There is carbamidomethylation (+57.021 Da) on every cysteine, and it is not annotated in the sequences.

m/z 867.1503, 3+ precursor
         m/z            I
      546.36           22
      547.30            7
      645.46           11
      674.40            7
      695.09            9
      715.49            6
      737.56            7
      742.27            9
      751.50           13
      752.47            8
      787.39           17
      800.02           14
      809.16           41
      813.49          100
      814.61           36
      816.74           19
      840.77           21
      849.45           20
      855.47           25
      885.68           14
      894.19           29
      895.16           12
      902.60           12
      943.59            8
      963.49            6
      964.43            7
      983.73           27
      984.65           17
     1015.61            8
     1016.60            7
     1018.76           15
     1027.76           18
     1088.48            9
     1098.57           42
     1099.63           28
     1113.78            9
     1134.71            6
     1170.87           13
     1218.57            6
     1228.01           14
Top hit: VAKDFLLDLQSGTLDLGPAVTALNK, probability 0.90
Modifications: none
Formula: C117H195N29O37
Monoisotopic mass: 2598.4269 Da
Error: +0.8 ppm
Matched intensity: 74%
Bond coverage: 11 of 24
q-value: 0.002
Assigned peaks: 546.36 y5, 547.30 y5 iso1, 645.46 y6, 674.40 b6, 695.09 b13^2, 751.50 b14^2, 787.39 b7, 800.02 b15-H2O^2, 809.16 b15^2, 813.49 y8, 814.61 y8 iso1, 849.45 y17^2, 894.19 b17^2, 902.60 b8, 963.49 y19^2, 983.73 y10, 984.65 y10 iso1, 1015.61 b9, 1016.60 b9 iso1, 1018.76 b20-H2O^2, 1027.76 b20^2, 1098.57 y11, 1099.63 y11 iso1, 1113.78 b22^2

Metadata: Origin (species): Arabidopsis thaliana. Proteins were proteolysed with trypsin. Run on LTQ Orbitrap Velos. MS2 resolution: low (0.5 m/z tolerance).